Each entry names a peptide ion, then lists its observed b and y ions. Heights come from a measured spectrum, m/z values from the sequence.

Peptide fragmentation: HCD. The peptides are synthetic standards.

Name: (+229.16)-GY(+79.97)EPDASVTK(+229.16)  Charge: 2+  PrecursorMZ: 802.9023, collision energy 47
287.192 → 10000 [b_1],
376.276 → 7700 [y_1],
477.323 → 5898 [y_2],
530.221 → 5698 [b_2],
576.392 → 1500 [y_3],
659.264 → 5000 [b_3],
663.424 → 1400 [y_4],
734.461 → 2100 [y_5],
756.317 → 500 [b_4],
849.488 → 300 [y_6],
871.344 → 4900 [b_5],
942.381 → 900 [b_6],
946.541 → 1000 [y_7],
1029.413 → 200 [b_7]

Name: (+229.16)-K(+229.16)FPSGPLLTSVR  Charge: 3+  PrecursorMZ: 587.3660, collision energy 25
175.119 → 5698 [y_1],
294.218 → 2100 [b_1 2+],
367.752 → 10000 [b_2 2+],
393.248 → 500 [y_7 2+],
459.794 → 2300 [b_4 2+],
462.267 → 500 [y_4],
488.305 → 3301 [b_5 2+],
513.801 → 1200 [y_10 2+],
536.831 → 400 [b_6 2+],
575.351 → 1300 [y_5],
593.373 → 3401 [b_7 2+],
649.915 → 3501 [b_8 2+],
688.435 → 500 [y_6],
700.439 → 2200 [b_9 2+],
734.497 → 1100 [b_2],
743.955 → 3101 [b_10 2+],
785.488 → 2500 [y_7],
793.490 → 1700 [b_11 2+],
842.509 → 1300 [y_8],
929.541 → 1400 [y_9],
1026.594 → 4500 [y_10],
1173.663 → 1300 [y_11]

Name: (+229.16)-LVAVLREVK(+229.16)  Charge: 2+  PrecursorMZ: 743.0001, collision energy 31
343.254 → 10000 [b_1],
376.276 → 7002 [y_1],
437.290 → 400 [y_5 2+],
441.310 → 600 [b_6 2+],
442.323 → 4900 [b_2],
475.344 → 3799 [y_2],
505.832 → 1200 [b_7 2+],
513.360 → 2700 [b_3],
522.342 → 600 [y_7 2+],
555.366 → 1400 [b_8 2+],
571.877 → 600 [y_8 2+],
604.387 → 2500 [y_3],
612.428 → 2900 [b_4],
725.512 → 1899 [b_5],
760.488 → 1300 [y_4],
873.572 → 1801 [y_5],
881.613 → 1600 [b_6],
972.640 → 2100 [y_6],
1010.656 → 2600 [b_7],
1043.677 → 5801 [y_7],
1109.724 → 3101 [b_8],
1142.746 → 7500 [y_8]

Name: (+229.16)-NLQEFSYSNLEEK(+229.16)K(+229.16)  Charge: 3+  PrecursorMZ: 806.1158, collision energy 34
344.213 → 10000 [b_1],
367.270 → 3999 [y_2 2+],
376.276 → 7998 [y_1],
431.792 → 3999 [y_3 2+],
457.297 → 6001 [b_2],
496.313 → 2000 [y_4 2+],
552.855 → 2000 [y_5 2+],
585.356 → 6001 [b_3],
653.393 → 2000 [y_7 2+],
714.398 → 7998 [b_4],
733.534 → 2000 [y_2],
778.440 → 3999 [y_9 2+],
851.974 → 3999 [y_10 2+],
861.467 → 3999 [b_5],
862.576 → 2000 [y_3],
916.496 → 2000 [y_11 2+],
948.499 → 3999 [b_6],
980.525 → 2000 [y_12 2+],
991.619 → 2000 [y_4]

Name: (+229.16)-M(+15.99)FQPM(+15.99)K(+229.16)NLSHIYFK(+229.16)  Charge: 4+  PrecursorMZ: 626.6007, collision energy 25
376.276 → 484 [y_1],
400.249 → 161 [y_4 2+],
468.779 → 484 [y_5 2+],
523.344 → 1613 [y_2],
568.970 → 2903 [b_10 3+],
585.672 → 645 [y_10 3+],
606.665 → 3386 [b_11 3+],
627.343 → 10000 [b_6 2+],
652.333 → 161 [b_3],
661.020 → 1290 [b_12 3+],
686.407 → 3872 [y_3],
710.042 → 323 [b_13 3+],
740.906 → 323 [b_8 2+],
784.422 → 806 [b_9 2+],
799.492 → 806 [y_4],
852.952 → 968 [b_10 2+]

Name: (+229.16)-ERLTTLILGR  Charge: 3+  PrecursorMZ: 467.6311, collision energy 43
175.119 → 10000 [y_1],
232.140 → 3201 [y_2],
258.161 → 3601 [b_2 2+],
314.703 → 200 [b_3 2+],
345.224 → 6401 [y_3],
359.213 → 2300 [b_1],
415.750 → 2800 [b_5 2+],
472.292 → 3301 [b_6 2+],
515.314 → 700 [b_2],
521.840 → 500 [y_9 2+],
528.834 → 500 [b_7 2+],
571.393 → 3301 [y_5],
585.376 → 300 [b_8 2+],
628.398 → 500 [b_3],
672.440 → 2400 [y_6],
729.446 → 800 [b_4],
773.488 → 2200 [y_7],
830.493 → 1100 [b_5],
886.572 → 1400 [y_8],
943.577 → 1700 [b_6]

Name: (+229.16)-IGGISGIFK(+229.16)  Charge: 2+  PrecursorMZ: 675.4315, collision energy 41
343.254 → 7100 [b_1],
376.276 → 8398 [y_1],
400.276 → 3201 [b_2],
457.297 → 7900 [b_3],
523.344 → 10000 [y_2],
570.381 → 4299 [b_4],
636.428 → 1300 [y_3],
657.413 → 3301 [b_5],
693.450 → 4399 [y_4],
714.435 → 7402 [b_6],
780.482 → 7202 [y_5],
827.519 → 4800 [b_7],
893.566 → 1100 [y_6],
950.587 → 1500 [y_7],
974.587 → 2000 [b_8],
1007.609 → 7100 [y_8]

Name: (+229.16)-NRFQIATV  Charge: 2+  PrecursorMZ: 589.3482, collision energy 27
118.086 → 300 [y_1],
219.134 → 3501 [y_2],
290.171 → 600 [y_3],
344.213 → 200 [b_1],
388.224 → 1400 [b_4 2+],
444.766 → 2400 [b_5 2+],
480.285 → 6299 [b_6 2+],
500.314 → 600 [b_2],
530.809 → 10000 [b_7 2+],
531.314 → 4700 [y_5],
647.383 → 300 [b_3],
775.441 → 600 [b_4],
834.483 → 200 [y_7],
888.525 → 600 [b_5],
959.562 → 1300 [b_6]

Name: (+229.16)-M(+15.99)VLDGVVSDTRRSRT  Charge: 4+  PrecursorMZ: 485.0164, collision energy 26
120.066 → 1562 [y_1],
259.488 → 3125 [y_6 3+],
359.863 → 1562 [y_9 3+],
377.206 → 1562 [b_1],
388.728 → 625 [y_6 2+],
392.886 → 625 [y_10 3+],
411.893 → 5625 [y_11 3+],
450.236 → 1875 [y_12 3+],
476.274 → 10000 [b_2],
487.930 → 938 [y_13 3+],
489.757 → 2500 [y_8 2+],
539.292 → 6562 [y_9 2+],
588.826 → 938 [y_10 2+],
589.358 → 1250 [b_3],
617.337 → 3750 [y_11 2+],
674.850 → 6250 [y_12 2+],
704.385 → 938 [b_4],
731.392 → 312 [y_13 2+],
761.406 → 2812 [b_5],
860.475 → 625 [b_6]

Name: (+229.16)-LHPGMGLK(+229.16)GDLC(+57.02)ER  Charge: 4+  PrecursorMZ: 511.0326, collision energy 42
175.119 → 2800 [y_1],
240.660 → 900 [b_2 2+],
289.187 → 400 [b_3 2+],
304.162 → 400 [y_2],
317.697 → 2000 [b_4 2+],
343.254 → 10000 [b_1],
411.728 → 300 [b_6 2+],
464.192 → 400 [y_3],
480.313 → 6899 [b_2],
488.951 → 200 [b_10 3+],
553.795 → 1200 [y_7 2+],
577.276 → 3101 [y_4],
610.337 → 400 [y_8 2+],
634.387 → 200 [b_4],
638.848 → 2100 [y_9 2+],
692.303 → 200 [y_5],
704.368 → 1000 [y_10 2+],
732.879 → 2700 [y_11 2+],
749.325 → 900 [y_6],
781.405 → 400 [y_12 2+]

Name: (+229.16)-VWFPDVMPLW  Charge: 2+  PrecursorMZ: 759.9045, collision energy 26
205.097 → 600 [y_1],
318.181 → 700 [y_2],
329.239 → 500 [b_1],
415.234 → 6499 [y_3],
515.318 → 700 [b_2],
546.274 → 700 [y_4],
662.386 → 1100 [b_3],
760.370 → 2500 [y_6],
874.466 → 1500 [b_5],
973.534 → 3201 [b_6],
1104.575 → 10000 [b_7],
1314.712 → 900 [b_9]